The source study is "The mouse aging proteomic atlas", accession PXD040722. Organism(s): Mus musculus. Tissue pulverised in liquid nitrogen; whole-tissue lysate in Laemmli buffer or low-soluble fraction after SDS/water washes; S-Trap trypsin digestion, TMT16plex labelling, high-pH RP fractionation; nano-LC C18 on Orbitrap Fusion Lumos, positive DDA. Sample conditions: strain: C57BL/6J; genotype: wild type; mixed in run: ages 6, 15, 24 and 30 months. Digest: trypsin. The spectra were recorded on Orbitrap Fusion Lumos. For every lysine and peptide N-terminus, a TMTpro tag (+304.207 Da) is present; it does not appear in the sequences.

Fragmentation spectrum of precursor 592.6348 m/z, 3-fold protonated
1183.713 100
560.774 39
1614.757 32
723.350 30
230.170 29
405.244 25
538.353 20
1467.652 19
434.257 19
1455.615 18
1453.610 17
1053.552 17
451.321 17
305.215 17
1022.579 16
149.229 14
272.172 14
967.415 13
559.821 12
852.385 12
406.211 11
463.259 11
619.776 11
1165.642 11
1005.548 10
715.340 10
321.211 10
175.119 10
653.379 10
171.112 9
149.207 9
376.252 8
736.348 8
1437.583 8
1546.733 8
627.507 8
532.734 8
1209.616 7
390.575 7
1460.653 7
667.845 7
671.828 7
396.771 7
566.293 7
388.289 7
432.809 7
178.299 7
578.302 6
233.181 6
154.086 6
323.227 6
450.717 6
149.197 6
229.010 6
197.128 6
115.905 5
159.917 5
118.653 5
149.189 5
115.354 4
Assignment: ESSDEDRDSK (99%)
Modified residues: only the fixed ones | Molecular formula: C59[13C]14H120N16[15N]4O30 | Monoisotopic mass: 1774.8830 Da | Bond coverage: 7 of 9 | Protein: Rab-like protein 6 (Rabl6, Q5U3K5) | Protein positions: 636-645 | Stretches of unproven order: S2-D4
Annotated peaks: 723.350 is b4, 405.244 is y4 2+, 538.353 is y2, 434.257 is b1, 1053.552 is y6, 451.321 is y1, 305.215 is whole tag, 967.415 is b6, 852.385 is b5, 619.776 is b8 2+, 653.379 is y3, 671.828 is y9 2+